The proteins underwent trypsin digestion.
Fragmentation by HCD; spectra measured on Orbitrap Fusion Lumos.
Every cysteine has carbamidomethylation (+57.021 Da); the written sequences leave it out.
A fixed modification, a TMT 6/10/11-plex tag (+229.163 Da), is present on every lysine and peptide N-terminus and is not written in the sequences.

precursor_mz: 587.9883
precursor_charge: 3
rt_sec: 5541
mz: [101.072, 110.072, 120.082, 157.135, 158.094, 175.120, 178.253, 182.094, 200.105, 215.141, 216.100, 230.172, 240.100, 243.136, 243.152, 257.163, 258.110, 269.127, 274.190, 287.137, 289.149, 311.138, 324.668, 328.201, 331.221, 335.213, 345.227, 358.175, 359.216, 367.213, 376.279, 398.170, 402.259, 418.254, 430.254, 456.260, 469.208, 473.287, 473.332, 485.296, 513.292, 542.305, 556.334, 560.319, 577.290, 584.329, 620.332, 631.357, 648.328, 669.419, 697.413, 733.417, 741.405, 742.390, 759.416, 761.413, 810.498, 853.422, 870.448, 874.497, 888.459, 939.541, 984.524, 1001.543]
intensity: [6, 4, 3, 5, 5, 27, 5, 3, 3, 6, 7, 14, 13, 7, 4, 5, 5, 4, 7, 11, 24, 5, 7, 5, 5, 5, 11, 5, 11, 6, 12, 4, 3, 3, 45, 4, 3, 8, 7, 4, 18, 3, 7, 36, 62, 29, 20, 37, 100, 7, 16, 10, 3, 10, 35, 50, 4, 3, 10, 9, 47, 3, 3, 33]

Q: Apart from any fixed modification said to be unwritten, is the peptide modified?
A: Modified: yes (oxidation on M3).

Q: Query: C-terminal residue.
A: Arginine (R)

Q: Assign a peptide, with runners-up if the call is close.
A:
* EAM[+15.9949]AIIEQASQAVR	almost certain

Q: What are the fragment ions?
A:
| m/z | ion |
|---|---|
| 175.120 | y1 |
| 274.190 | y2 |
| 345.227 | y3 |
| 473.287 | y4 |
| 560.319 | y5 |
| 631.357 | y6 |
| 759.416 | y7 |
| 888.459 | y8 |
| 1001.543 | y9 |
| 359.216 | b1 |
| 430.254 | b2 |
| 577.290 | b3 |
| 648.328 | b4 |
| 761.413 | b5 |
| 874.497 | b6 |
| 158.094 | y1-NH3 |
| 257.163 | y2-NH3 |
| 328.201 | y3-NH3 |
| 456.260 | y4-NH3 |
| 542.305 | y5-H2O |
| 741.405 | y7-H2O |
| 742.390 | y7-NH3 |
| 870.448 | y8-H2O |
| 984.524 | y9-NH3 |
| 584.329 | y11-H2O²⁺ |
| 513.292 | b3-CH4SO |
| 697.413 | b5-CH4SO |
| 810.498 | b6-CH4SO |
| 939.541 | b7-CH4SO |
| 331.221 | a1 |
| 402.259 | a2 |
| 620.332 | a4 |
| 733.417 | a5 |
| 200.105 | internal QA |
| 215.141 | internal IE-CO |
| 216.100 | internal SQ |
| 240.100 | internal EQ-H2O |
| 243.136 | internal IE |
| 258.110 | internal EQ |
| 269.127 | internal QAS-H2O |
| 287.137 | internal QAS |
| 358.175 | internal ASQA |
| 101.072 | imm Q |
| 230.172 | cleaved tag |

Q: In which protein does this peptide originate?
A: Metal dependent phosphohydrolase (Dhaf_3058, B8G020), residues 73 to 86.

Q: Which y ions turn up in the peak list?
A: y1, y2, y3, y4, y5, y6, y7, y8 and y9.